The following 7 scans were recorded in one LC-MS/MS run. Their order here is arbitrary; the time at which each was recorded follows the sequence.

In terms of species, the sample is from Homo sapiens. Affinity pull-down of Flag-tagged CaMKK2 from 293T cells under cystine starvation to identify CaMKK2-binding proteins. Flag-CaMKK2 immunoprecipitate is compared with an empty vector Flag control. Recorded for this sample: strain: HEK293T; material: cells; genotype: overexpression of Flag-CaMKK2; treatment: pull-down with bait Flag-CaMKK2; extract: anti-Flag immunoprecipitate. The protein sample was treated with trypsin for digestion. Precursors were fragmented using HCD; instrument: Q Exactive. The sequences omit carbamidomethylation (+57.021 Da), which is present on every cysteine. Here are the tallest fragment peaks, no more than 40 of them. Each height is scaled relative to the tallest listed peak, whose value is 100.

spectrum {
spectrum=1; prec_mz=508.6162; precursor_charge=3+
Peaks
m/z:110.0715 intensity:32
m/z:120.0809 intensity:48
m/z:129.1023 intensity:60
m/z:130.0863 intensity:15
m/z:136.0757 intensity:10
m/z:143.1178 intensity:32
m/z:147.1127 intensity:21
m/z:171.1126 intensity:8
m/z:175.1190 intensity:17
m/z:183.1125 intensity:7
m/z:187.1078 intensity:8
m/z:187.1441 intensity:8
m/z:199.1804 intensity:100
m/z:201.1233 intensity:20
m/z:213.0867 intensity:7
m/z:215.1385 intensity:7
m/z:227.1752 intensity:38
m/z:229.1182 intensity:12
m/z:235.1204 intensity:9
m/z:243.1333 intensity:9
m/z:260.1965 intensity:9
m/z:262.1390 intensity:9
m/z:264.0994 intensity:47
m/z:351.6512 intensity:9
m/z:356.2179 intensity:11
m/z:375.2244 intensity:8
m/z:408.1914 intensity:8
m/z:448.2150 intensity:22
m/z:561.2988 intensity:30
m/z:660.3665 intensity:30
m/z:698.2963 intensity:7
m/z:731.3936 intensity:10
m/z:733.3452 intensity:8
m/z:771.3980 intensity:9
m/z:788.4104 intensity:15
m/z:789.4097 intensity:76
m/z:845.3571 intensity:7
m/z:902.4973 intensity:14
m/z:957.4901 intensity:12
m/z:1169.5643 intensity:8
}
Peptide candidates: {"IIKPDPEDLQLDK": 0.99}
Peak labels:
129.1023 y1-H2O
130.0863 y1-NH3
147.1127 y1
199.1804 a2
227.1752 b2
262.1390 y2
375.2244 y3
731.3936 y6
957.4901 y8
1169.5643 y10
Retention time: 35.7 min

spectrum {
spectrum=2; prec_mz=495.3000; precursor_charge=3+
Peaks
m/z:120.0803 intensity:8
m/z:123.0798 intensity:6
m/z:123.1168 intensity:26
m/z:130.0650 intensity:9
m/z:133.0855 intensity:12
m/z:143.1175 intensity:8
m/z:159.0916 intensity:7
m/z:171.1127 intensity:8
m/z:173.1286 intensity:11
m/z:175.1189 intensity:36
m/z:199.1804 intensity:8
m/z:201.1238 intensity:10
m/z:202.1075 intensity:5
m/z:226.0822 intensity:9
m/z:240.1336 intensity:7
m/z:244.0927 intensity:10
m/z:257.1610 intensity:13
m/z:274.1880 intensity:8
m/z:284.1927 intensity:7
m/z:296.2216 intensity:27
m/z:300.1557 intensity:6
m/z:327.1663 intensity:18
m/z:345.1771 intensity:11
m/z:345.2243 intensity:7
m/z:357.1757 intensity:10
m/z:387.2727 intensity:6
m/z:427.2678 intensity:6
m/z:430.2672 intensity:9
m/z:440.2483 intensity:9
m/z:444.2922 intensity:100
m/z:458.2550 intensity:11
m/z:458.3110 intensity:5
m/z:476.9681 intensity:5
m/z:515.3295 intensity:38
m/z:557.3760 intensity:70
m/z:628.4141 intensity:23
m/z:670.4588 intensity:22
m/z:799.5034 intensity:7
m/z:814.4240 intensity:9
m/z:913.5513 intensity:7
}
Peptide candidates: {"ISGSILNELIGLVR": 0.99}
Peak labels:
143.1175 IG-CO internal
171.1127 IG internal
173.1286 a2
175.1189 y1
201.1238 b2
226.0822 NE-H2O internal
240.1336 b3-H2O
244.0927 NE internal
257.1610 y2-NH3
274.1880 y2
327.1663 b4-H2O
345.1771 b4
357.1757 LNE internal
387.2727 y3
427.2678 y4-NH3
430.2672 a5
440.2483 b5-H2O
444.2922 y4
458.2550 b5
557.3760 y5
670.4588 y6
799.5034 y7
814.4240 b8
913.5513 y8
Retention time: 63.2 min

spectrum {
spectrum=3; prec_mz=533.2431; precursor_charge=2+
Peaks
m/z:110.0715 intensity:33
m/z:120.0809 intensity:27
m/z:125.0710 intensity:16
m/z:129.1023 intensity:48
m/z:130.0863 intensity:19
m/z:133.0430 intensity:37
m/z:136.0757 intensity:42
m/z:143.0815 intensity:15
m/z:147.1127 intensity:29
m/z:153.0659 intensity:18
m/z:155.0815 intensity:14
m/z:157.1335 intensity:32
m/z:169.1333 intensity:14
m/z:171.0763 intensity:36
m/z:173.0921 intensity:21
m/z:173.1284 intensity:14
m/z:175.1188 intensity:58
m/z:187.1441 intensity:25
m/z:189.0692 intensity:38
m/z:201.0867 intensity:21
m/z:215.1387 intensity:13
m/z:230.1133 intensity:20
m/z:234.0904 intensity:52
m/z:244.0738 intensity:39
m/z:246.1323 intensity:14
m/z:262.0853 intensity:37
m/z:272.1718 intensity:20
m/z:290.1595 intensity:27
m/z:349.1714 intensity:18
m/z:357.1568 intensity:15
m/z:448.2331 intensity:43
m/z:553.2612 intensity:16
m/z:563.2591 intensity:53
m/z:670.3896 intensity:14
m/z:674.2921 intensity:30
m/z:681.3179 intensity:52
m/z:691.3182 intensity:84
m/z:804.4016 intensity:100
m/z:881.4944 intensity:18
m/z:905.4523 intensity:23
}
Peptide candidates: {"CTLQDCLR": 0.99}
Peak labels:
133.0430 a1
175.1188 y1
187.1441 TL-CO internal
215.1387 TL internal
234.0904 a2
244.0738 b2-H2O
262.0853 b2
357.1568 b3-H2O
448.2331 y3
563.2591 y4
674.2921 y5-NH3
691.3182 y5
804.4016 y6
905.4523 y7
Retention time: 24.6 min

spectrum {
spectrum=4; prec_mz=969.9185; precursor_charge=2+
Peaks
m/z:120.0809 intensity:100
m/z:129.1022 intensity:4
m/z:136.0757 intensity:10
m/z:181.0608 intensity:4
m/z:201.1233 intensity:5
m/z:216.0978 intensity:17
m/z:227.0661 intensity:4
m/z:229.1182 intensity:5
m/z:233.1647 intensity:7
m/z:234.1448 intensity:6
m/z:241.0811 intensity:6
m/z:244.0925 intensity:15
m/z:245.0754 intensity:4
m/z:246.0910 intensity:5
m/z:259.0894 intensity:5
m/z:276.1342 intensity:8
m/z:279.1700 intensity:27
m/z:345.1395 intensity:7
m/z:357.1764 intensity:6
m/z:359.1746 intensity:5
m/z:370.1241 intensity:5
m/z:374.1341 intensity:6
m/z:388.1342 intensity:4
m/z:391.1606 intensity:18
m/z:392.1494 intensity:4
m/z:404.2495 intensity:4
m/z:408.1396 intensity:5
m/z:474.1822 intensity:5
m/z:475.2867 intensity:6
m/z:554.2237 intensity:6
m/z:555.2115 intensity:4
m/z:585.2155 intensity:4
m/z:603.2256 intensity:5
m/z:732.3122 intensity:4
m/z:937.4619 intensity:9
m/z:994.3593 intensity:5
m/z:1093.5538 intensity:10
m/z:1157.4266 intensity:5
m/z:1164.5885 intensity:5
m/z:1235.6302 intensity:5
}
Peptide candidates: {"SQEEEFDEYFQDLFL": 0.99}
Peak labels:
120.0809 F immonium
136.0757 Y immonium
201.1233 DL-CO internal
216.0978 b2
227.0661 DE-H2O internal
229.1182 DL internal
244.0925 QD internal
245.0754 DE internal
276.1342 FQ internal
279.1700 y2
345.1395 b3
357.1764 QDL internal
370.1241 EEE-H2O internal
388.1342 EEE internal
391.1606 FQD internal
408.1396 DEY internal
474.1822 b4
554.2237 YFQD internal
555.2115 FDEY internal
585.2155 b5-H2O
603.2256 b5
994.3593 b8
1157.4266 b9
Retention time: 66.0 min

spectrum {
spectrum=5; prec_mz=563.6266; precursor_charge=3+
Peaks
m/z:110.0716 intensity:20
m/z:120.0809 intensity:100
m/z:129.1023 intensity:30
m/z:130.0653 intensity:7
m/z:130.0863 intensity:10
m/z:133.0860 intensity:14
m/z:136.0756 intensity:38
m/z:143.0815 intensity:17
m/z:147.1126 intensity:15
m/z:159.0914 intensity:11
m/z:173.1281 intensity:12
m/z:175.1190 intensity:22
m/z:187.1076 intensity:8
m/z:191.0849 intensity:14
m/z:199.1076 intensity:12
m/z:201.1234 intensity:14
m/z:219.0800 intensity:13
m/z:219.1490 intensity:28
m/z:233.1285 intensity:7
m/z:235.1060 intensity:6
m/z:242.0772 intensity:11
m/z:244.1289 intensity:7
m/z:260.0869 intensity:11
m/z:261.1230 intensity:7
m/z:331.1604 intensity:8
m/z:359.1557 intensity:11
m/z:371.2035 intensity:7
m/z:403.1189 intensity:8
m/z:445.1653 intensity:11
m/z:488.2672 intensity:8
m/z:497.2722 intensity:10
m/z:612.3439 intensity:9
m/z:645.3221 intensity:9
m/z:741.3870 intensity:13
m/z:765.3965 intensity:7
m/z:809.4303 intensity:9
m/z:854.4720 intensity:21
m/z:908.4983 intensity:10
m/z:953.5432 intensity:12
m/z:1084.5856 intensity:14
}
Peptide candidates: {"VFDSGVMVIELQSHK": 0.99}
Peak labels:
110.0716 H immonium
120.0809 F immonium
129.1023 y1-H2O
130.0863 y1-NH3
147.1126 y1
219.1490 a2
242.0772 DSG-H2O internal
244.1289 SGV internal
260.0869 DSG internal
359.1557 DSGV internal
371.2035 y3
612.3439 y5
741.3870 y6
854.4720 y7
953.5432 y8
1084.5856 y9
Retention time: 48.1 min

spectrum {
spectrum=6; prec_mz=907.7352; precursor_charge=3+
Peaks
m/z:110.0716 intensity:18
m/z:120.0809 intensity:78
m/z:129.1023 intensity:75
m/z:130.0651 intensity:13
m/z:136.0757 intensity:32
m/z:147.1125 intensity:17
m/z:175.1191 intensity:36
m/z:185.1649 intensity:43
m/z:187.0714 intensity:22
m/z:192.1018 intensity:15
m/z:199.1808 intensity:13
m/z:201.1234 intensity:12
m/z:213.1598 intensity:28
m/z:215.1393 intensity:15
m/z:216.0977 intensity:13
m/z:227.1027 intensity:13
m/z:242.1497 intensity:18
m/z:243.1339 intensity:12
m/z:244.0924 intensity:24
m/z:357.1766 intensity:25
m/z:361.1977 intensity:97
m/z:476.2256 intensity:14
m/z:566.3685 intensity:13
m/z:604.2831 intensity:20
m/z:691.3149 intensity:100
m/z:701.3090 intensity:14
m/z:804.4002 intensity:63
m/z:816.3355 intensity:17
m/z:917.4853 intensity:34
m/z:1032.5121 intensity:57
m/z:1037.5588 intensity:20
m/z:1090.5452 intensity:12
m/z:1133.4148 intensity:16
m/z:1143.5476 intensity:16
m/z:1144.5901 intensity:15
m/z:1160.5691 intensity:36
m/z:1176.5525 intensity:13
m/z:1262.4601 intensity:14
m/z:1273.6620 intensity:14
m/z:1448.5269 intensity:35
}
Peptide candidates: {"KEEENADSDDEGELQDLLSQDWR": 0.99}
Peak labels:
175.1191 y1
187.0714 AD internal
201.1234 LS internal
215.1393 EL-CO internal
216.0977 SQ internal
242.1497 LQ internal
243.1339 EL internal
244.0924 EN internal
357.1766 LQD internal
361.1977 y2
476.2256 y3
604.2831 y4
691.3149 y5
701.3090 b6
804.4002 y6
816.3355 b7
917.4853 y7
1032.5121 y8
1133.4148 b10
1143.5476 y9-NH3
1160.5691 y9
1262.4601 b11
1273.6620 y10
1448.5269 b13
Retention time: 57.8 min

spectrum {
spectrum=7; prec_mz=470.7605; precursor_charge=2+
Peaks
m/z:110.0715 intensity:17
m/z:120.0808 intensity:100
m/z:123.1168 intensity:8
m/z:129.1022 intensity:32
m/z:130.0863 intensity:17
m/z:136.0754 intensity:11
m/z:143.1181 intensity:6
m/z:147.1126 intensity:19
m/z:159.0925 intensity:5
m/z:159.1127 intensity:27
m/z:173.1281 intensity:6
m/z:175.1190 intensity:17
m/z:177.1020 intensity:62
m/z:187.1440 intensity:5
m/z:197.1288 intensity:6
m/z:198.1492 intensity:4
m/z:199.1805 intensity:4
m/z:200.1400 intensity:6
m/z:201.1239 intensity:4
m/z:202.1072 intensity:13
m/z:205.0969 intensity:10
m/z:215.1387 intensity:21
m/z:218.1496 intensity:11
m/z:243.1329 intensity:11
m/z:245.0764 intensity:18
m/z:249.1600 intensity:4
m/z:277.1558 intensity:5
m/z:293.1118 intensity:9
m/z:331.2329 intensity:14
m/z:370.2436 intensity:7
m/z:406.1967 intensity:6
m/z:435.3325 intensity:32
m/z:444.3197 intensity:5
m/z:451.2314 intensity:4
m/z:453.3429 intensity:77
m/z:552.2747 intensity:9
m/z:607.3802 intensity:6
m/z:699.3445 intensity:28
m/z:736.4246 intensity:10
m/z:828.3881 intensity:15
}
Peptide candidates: {"GFEYILAK": 0.99}
Peak labels:
120.0808 F immonium
129.1022 y1-H2O
130.0863 y1-NH3
136.0754 Y immonium
147.1126 y1
177.1020 a2
200.1400 y2-H2O
201.1239 y2-NH3
205.0969 b2
218.1496 y2
331.2329 y3
406.1967 EYI internal
444.3197 y4
607.3802 y5
736.4246 y6
Retention time: 39.8 min